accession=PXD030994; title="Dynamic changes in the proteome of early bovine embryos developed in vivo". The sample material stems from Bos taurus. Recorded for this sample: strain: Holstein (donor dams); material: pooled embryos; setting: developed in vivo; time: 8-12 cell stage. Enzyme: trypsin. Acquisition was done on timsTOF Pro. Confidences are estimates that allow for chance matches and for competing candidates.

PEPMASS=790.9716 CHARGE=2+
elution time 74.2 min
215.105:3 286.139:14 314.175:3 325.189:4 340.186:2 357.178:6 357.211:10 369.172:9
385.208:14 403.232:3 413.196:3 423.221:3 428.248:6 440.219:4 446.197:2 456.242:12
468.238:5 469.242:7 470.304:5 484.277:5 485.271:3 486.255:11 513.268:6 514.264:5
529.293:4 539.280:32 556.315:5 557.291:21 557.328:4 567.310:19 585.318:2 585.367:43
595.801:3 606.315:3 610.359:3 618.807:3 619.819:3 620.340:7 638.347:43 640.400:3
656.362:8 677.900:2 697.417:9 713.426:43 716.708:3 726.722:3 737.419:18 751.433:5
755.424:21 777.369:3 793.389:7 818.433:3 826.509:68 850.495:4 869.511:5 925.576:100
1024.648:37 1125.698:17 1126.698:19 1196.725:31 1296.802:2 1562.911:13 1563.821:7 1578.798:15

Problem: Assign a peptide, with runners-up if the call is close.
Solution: AVDVATVVIQPTVLR
Estimated probability: 99%
Not ruled out: none in contention

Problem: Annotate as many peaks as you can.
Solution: [(286.139, "b3"), (357.211, "a4"), (385.208, "b4"), (428.248, "a5"), (456.242, "b5"), (470.304, "y4-H2O"), (529.293, "a6"), (539.280, "b6-H2O"), (557.291, "b6"), (585.367, "y5"), (638.347, "b7-H2O"), (656.362, "b7"), (713.426, "y6"), (737.419, "b8-H2O"), (755.424, "b8"), (826.509, "y7"), (850.495, "b9-H2O"), (925.576, "y8"), (1024.648, "y9"), (1125.698, "y10"), (1126.698, "y10 iso1"), (1196.725, "y11")]

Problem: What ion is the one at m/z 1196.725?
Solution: The peak at m/z 1196.725 is assigned to y11, which represents the last 11 residues (ATVVIQPTVLR), charge 1+.

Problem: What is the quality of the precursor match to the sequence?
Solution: The expected m/z is 790.9721, making the error -0.7 ppm.